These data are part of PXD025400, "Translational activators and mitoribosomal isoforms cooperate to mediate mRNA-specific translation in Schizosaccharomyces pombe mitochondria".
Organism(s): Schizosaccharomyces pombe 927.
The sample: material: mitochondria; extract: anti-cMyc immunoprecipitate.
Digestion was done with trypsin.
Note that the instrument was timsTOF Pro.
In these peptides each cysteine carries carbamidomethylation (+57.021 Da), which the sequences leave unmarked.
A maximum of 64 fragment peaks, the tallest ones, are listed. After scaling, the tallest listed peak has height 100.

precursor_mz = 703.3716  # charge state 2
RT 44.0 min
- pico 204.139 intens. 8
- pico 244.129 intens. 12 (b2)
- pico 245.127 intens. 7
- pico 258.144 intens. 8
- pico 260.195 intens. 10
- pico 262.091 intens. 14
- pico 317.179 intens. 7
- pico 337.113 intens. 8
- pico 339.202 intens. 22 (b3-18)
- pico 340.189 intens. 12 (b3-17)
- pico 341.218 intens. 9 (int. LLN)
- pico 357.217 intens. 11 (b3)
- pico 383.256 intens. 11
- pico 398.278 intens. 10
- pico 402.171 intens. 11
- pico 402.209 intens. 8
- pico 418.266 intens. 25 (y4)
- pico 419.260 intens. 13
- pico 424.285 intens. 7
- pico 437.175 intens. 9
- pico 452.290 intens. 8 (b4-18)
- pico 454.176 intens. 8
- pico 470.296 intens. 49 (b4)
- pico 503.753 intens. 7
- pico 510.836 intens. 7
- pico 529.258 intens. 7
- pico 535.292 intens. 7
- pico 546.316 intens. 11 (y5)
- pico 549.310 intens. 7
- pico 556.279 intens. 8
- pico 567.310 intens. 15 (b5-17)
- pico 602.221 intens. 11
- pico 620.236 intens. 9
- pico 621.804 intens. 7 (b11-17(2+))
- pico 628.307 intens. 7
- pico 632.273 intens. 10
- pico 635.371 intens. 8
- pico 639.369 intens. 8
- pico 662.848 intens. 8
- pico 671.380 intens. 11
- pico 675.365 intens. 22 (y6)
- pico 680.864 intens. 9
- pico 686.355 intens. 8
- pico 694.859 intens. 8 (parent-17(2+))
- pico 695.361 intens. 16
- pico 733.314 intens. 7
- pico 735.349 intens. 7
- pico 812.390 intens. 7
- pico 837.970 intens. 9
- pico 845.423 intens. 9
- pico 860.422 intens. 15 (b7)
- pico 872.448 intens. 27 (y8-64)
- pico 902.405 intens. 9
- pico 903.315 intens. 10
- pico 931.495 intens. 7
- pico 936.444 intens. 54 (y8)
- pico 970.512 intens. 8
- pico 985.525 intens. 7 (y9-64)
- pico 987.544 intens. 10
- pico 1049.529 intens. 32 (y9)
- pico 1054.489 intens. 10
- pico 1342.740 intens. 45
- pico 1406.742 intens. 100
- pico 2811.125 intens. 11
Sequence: DKLLNM[+15.9949]EQTIGK
Match probability: 99%
Mods: oxidation on M6 | Matched intensity: 39% | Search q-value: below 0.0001 | Source protein: Heat shock protein 78, mitochondrial (hsp78, O74402) | Observed mass: 1404.729 Da | Residues whose order the peaks leave open: D1-K2, N5-M6, T9-K12